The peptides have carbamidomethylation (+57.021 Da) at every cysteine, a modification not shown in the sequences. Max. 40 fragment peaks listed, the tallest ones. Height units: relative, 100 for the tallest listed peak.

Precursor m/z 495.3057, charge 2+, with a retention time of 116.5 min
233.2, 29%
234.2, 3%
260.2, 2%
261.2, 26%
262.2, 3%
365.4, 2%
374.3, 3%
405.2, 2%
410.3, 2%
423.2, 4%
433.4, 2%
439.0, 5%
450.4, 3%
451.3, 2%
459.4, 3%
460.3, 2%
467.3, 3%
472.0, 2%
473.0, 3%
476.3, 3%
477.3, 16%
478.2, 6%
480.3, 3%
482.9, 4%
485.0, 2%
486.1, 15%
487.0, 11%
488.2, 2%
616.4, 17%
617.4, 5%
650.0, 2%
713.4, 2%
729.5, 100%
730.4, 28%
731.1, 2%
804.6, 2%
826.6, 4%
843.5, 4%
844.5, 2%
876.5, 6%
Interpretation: LFLENIIK 0.50; or LFIENLIK 0.50
Neutral mass: 988.597 Da
Fragment assignments (best match):
ion	m/z
a2	233.2
y2	260.2
b2	261.2
y6++	365.4
b3	374.3
y7++	439.0
p-H2O++	486.1
y5	616.4
b5	617.4
b6-NH3	713.4
y6	729.5
b6	730.4
b7-NH3	826.6
b7	843.5
b7 isotope	844.5
y7	876.5

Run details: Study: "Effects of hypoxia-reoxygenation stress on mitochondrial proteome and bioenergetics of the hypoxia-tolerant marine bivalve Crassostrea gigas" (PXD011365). The biological source of the sample is Magallana gigas. Digest: trypsin. The experiment used CID for fragmentation. Expect fragment mass errors of up to 0.5 m/z.